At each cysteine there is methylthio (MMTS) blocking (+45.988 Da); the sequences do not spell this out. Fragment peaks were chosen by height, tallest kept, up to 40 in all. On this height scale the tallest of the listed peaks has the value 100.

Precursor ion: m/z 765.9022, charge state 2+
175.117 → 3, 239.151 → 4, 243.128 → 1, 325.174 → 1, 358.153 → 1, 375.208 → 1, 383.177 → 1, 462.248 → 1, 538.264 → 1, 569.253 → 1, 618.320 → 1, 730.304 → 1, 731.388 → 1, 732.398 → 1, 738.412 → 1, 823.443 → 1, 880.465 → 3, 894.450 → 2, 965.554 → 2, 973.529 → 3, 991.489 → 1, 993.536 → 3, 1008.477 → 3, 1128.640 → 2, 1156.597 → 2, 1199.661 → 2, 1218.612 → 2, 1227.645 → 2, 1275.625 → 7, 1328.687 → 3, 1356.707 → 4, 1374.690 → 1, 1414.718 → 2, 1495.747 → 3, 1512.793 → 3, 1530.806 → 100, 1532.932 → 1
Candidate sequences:
1. VRGPLNEGGLYAER (confidence 99%)
Mods: none
Elemental formula: C66H107N21O21
Monoisotopic mass: 1529.7950 Da
Precursor mass error: -3.4 ppm
Explained intensity: 82%
Backbone bonds with an ion: 9 of 13
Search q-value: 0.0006
Order not fixed by the main ion series: V1-R2, P4-L5, N6-G8
Peak identities: y1 +R 175.117, y4 +YAE 538.264, y9 1008.477, y11 +PL 1218.612, y12 +G 1275.625, b8 823.443, b9 +G 880.465, b10 +L 993.536, b11 +Y 1156.597, b12 +A 1227.645, b13 +E 1356.707, y13-NH3 1414.718, b2-NH3 239.151, b7-NH3²⁺ 375.208, a10 965.554, a12 1199.661, prec 1530.806

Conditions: The digestion used trypsin. The measurements were made on TripleTOF 5600.